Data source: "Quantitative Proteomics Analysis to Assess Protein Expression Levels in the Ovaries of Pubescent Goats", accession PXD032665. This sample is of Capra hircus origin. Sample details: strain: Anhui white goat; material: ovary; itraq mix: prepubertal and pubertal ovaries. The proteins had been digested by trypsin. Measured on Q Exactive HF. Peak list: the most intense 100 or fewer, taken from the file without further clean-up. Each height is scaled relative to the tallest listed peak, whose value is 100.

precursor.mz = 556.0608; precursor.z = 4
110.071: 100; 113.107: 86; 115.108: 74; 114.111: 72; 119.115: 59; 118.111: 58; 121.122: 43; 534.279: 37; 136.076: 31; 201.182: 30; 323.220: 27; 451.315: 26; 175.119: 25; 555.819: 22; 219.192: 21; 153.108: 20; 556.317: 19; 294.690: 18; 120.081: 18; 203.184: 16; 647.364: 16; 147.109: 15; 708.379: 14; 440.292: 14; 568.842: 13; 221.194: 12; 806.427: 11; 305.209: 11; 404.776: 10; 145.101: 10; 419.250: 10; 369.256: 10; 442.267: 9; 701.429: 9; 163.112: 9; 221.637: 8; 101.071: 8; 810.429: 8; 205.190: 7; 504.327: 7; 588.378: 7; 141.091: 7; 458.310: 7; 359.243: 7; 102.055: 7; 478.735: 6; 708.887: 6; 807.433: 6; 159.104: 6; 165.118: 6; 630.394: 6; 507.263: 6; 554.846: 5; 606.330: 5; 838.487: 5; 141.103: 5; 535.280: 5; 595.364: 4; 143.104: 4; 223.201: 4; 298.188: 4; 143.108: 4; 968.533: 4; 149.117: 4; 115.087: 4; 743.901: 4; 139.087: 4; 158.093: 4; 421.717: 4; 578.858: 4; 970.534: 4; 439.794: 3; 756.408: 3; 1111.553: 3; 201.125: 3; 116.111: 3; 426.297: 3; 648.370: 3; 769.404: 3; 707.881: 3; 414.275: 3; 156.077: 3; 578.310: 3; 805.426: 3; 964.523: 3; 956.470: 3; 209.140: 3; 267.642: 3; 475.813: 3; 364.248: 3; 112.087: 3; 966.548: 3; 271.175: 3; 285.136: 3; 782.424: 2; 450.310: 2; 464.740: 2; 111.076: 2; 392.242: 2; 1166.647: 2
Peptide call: (+304.21)-HVEDGNVTVQHAALSALR
Assignment confidence: 90%
Lower-ranked matches: nothing close
Calculated monoisotopic mass: 2220.1918 Da
Error: +10.0 ppm
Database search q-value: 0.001
Observed mass: 2220.214 Da
Residues whose order the peaks leave open: E3-G5, T8-V9, A13-S15, A16-L17
Peak assignments: 175.119 y1, 359.243 y3, 630.394 y6, 701.429 y7, 838.487 y8, 966.548 y9, 1166.647 y11, 442.267 b1, 221.637 b1++, 271.175 b2++, 421.717 b5++, 956.470 b6, 478.735 b6++, 158.093 y1-NH3, 414.275 a1, 101.071 imm. Q, 102.055 imm. E, 110.071 imm. H, 112.087 imm. R-NH3, 113.107 tag reporter, 114.111 tag reporter, 115.108 tag reporter, 116.111 tag reporter, 118.111 tag reporter, 119.115 tag reporter, 121.122 tag reporter, 111.076 imm. H isotope